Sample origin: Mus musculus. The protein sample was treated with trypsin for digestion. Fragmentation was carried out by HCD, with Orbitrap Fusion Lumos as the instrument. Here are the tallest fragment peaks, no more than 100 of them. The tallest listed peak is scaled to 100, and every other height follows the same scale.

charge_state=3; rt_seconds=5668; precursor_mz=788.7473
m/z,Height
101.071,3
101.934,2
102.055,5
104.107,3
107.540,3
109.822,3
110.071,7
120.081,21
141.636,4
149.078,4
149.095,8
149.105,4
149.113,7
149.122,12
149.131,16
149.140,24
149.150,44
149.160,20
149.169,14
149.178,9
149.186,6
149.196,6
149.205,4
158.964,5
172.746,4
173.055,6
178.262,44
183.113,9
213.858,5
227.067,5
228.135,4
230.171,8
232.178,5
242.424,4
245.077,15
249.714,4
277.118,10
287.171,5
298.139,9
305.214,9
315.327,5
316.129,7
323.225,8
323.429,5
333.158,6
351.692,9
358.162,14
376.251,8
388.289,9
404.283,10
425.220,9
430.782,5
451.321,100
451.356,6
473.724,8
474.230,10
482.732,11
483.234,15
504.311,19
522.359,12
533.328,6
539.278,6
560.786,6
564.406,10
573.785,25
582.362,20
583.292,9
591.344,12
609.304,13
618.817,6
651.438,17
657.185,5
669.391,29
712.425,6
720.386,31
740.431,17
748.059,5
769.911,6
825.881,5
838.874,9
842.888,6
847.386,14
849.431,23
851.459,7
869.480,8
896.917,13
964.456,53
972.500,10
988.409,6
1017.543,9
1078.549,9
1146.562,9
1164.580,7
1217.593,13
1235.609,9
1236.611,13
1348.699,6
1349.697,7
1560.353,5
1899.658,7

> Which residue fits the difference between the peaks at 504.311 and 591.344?
Taking the difference yields 87.033, in agreement with serine (S), residue mass 87.032.

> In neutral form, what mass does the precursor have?
First m/z − 1.00728, then × 3: 2363.220 Da.

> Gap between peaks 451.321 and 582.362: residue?
It works out to 131.041, which fits methionine (M) (residue mass 131.040).

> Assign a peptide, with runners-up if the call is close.
1. [+304.2071]-AQSEEDLSALFEASMK[+304.2071] 0.99

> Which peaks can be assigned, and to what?
101.07: imm(Q)
102.06: imm(E)
120.08: imm(F)
305.21: intact tag
358.16: internal-EDL
376.25: b(1)
451.32: y(1)
504.31: b(2)
582.36: y(2)
591.34: b(3)
669.39: y(3)
720.39: b(4)
740.43: y(4)
849.43: b(5)
851.46: y(5)-H2O
869.48: y(5)
964.46: b(6)
1146.56: b(8)-H2O
1164.58: b(8)
1217.59: b(9)-H2O
1235.61: b(9)
1236.61: b(9) M+1
1348.70: b(10)
1349.70: b(10) M+1

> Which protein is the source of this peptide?
Hydroxyacid-oxoacid transhydrogenase, mitochondrial (Adhfe1, Q8R0N6), residues 448 to 463.